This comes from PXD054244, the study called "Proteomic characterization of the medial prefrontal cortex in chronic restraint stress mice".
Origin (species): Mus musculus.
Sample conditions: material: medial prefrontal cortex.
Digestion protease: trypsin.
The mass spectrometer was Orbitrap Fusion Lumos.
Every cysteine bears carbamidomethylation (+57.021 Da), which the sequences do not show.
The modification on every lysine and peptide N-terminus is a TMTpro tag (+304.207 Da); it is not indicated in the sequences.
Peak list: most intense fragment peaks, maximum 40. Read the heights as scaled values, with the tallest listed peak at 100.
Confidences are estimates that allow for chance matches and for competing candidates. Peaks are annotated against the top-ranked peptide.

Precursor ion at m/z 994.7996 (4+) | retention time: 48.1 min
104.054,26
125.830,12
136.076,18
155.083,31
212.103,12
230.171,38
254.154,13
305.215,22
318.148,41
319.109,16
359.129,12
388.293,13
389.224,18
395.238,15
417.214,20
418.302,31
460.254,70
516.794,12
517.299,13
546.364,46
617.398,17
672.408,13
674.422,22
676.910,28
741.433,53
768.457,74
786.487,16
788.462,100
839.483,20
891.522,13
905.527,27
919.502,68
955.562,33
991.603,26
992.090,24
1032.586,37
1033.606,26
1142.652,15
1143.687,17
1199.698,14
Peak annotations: 768.457 is y4; 955.562 is y11²⁺; 418.302 is b1; 546.364 is b2; 617.398 is b3; 674.422 is b4; 788.462 is b5; 919.502 is b6; 1032.586 is b7; 155.083 is internal-PG; 318.148 is internal-PGY; 319.109 is internal-CGT; 417.214 is internal-PGYV; 104.054 is imm. M; 136.076 is imm. Y; 305.215 is whole tag
Top hit: IQAGNMLGTACGTPGYVAPELLEQKPYGK (0.90)
Mods: only the fixed ones
Chemical formula: C159[13C]21H290N38[15N]6O51S2
Theoretical neutral mass: 3975.1420 Da
Error: +6.9 ppm
Share of listed intensity explained: 54%
Bonds covered: 9 of 28
Protein match: Calcium/calmodulin-dependent protein kinase type 1B (Pnck, Q9QYK9)
Residues: 163-191
Neutral mass: 3975.169 Da
Order not fixed by the main ion series: G8-A18, P19-K25, P26-K29